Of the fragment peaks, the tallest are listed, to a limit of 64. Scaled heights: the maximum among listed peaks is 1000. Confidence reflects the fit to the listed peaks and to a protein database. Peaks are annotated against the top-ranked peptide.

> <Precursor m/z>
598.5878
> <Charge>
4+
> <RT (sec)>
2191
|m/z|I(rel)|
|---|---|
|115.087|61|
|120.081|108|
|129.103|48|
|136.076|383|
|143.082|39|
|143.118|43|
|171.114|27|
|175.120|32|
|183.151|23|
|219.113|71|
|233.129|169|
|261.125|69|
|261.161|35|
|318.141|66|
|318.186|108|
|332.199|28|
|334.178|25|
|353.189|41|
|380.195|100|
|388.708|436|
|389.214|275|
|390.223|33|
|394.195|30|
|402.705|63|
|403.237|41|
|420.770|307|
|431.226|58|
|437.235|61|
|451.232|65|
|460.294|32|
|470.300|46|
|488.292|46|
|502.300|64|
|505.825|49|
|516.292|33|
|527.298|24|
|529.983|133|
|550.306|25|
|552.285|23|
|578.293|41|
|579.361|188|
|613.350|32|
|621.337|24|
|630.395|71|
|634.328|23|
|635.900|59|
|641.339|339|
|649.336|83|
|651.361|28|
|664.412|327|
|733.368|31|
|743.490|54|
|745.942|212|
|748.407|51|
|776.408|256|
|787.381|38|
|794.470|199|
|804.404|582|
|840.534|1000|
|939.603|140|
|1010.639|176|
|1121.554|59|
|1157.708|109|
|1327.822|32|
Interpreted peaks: 115.09 is a2+ | 120.08 is imm. F | 136.08 is imm. Y | 143.08 is b2+ | 143.12 is int(GL-CO) | 171.11 is int(GL) | 175.12 is y1+ | 219.11 is int(FA) | 233.13 is int(YP-CO) | 261.13 is int(YP) | 261.16 is int(LF) | 332.20 is int(LFA) | 334.18 is int(YGL) | 394.20 is b7-NH3++ | 402.71 is b7++ | 420.77 is y7++ | 451.23 is b8++ | 470.30 is y8++ | 502.30 is y4+ | 505.83 is y9++ | 527.30 is b5+ | 529.98 is y14+++ | 579.36 is y10++ | 630.40 is y5+ | 635.90 is y11++ | 641.34 is b6+ | 649.34 is int(PYGLFA) | 664.41 is y12++ | 745.94 is y13++ | 776.41 is b14++ | 787.38 is b7-NH3+ | 794.47 is y14++ | 804.40 is b7+ | 840.53 is y7+ | 939.60 is y8+ | 1010.64 is y9+ | 1121.55 is b10+ | 1157.71 is y10+ | 1327.82 is y12+
Candidate sequences: {"AALRDNYPYGLFAVPLKEVVR": 0.99}
Modifications: none
Molecular formula: C112H175N29O29
Precursor mass error: +4.6 ppm
Backbone bonds with an ion: 14 of 20
Observed mass: 2390.322 Da
Residues the ladder does not order: L3-D5, P15-L16, E18-V20

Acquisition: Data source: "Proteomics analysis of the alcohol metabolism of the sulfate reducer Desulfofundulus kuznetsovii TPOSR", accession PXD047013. The specimen is from Desulfofundulus sp. TPOSR. Sample conditions: strain: TPOSR (DSM 110707); genome: GCF_011393055.1; material: cells; treatment: lactate (20 mM) as electron donor; time: mid-exponential phase. The proteins had been digested by trypsin. Data were collected with HCD fragmentation on Orbitrap Exploris 480.